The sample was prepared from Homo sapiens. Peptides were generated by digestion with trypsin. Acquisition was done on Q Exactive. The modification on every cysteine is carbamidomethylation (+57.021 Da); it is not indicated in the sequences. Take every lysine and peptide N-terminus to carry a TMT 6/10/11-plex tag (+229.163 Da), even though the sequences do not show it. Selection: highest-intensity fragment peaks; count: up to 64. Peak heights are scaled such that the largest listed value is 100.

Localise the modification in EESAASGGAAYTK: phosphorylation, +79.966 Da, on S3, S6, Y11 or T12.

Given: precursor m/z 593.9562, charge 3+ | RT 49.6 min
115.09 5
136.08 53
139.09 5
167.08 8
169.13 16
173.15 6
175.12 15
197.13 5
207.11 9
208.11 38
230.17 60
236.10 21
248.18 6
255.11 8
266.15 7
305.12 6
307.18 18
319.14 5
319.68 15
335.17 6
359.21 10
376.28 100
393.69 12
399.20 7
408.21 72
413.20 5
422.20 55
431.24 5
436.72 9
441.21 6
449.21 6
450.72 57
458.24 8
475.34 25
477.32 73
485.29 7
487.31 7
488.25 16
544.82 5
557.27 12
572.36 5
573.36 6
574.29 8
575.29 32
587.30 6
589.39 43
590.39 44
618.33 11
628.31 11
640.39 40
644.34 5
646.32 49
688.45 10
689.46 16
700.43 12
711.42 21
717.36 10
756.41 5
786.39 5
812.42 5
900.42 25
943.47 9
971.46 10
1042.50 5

So it is S6: EESAAS(+79.97)GGAAYTK. The site that agrees with b3+ at 575.29, b4+ at 646.32 and b5+ at 717.36 is S6 and not S3. Placement on S6 fits y3+ at 640.39 and y4+ at 711.42; placement on Y11 does not. Ion(s) y2+ at 477.32, y3+ at 640.39 and y4+ at 711.42: match for S6, no match for T12.

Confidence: 0.99
Fragment ions: Imm-Y (136.08), whole tag (230.17), b1+ (359.21), y1+ (376.28), y2+ (477.32), b2+ (488.25), b3-H2O+ (557.27), b3+ (575.29), a4+ (618.33), b4-H2O+ (628.31), y3+ (640.39), b4+ (646.32), y4+ (711.42), b5+ (717.36), b6-H3PO4+ (786.39), b8-H3PO4+ (900.42), b9-H3PO4+ (971.46), b10-H3PO4+ (1042.50)